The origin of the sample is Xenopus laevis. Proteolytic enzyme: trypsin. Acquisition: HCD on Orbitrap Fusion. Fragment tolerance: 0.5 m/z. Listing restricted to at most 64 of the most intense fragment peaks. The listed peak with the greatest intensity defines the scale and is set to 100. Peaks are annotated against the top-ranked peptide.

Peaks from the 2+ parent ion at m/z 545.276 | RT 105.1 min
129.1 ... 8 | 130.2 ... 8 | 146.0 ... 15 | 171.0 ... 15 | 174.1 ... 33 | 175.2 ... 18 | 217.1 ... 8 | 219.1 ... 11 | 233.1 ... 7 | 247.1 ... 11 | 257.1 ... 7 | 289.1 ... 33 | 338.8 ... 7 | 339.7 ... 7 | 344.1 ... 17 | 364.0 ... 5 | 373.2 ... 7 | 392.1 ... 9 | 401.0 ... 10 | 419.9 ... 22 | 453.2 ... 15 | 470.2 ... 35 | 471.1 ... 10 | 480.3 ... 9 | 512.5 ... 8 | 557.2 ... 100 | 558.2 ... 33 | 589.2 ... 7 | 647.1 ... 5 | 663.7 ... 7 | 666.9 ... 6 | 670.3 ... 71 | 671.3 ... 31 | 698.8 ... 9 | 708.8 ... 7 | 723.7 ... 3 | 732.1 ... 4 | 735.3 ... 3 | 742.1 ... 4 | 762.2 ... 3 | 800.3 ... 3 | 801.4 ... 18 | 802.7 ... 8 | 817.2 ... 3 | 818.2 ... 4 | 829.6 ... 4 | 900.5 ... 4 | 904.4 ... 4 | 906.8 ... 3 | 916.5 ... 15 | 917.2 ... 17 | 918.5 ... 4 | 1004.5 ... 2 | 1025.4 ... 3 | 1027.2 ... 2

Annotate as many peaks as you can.
146.0  a1
174.1  b1
257.1  y2-NH3
289.1  b2
373.2  y3
392.1  a3
419.9  b3
453.2  y4-NH3
470.2  y4
471.1  y4 isotope
557.2  y5
558.2  y5 isotope
670.3  y6
671.3  y6 isotope
801.4  y7
916.5  y8

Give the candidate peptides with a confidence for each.
(ac)-MDMLSPVVR [very strong, 99%]

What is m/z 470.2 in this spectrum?
m/z 470.2 corresponds to y4, i.e. the last 4 residues (PVVR), charge 1+.

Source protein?
Nuclear pore complex protein (nup107.S, A0A8J0UTW4), residues 92 to 100; number of other genes with the same peptide: 1.

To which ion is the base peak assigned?
m/z 557.2 = y5; the last 5 residues (SPVVR), charge 1+.